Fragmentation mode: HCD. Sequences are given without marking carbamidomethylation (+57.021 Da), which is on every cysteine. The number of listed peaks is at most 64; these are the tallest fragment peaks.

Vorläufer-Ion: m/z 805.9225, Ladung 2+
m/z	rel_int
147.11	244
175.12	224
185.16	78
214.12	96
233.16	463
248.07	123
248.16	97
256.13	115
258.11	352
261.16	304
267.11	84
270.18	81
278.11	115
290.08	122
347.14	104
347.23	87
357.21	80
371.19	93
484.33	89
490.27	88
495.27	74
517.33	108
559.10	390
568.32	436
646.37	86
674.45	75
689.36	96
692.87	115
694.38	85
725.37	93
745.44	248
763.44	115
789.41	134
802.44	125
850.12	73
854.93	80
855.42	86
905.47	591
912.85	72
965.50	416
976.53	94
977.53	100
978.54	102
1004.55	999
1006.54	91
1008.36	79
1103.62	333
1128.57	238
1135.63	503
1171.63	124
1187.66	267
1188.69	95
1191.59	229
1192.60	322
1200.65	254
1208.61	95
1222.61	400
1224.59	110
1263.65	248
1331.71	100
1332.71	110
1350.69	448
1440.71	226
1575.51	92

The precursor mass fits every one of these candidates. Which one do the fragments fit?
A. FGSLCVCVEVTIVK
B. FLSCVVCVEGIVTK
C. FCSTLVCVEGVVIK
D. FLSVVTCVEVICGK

Answer: B

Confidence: 90%
Ion assignments:
m/z 147.11: y(1)
m/z 233.16: a(2)
m/z 248.16: y(2)
m/z 261.16: b(2)
m/z 270.18: internal GIV
m/z 347.14: internal SCV
m/z 347.23: y(3)
m/z 517.33: y(5)
m/z 745.44: y(7)
m/z 905.47: y(8)
m/z 1004.55: y(9)
m/z 1103.62: y(10)
m/z 1263.65: y(11)
m/z 1350.69: y(12)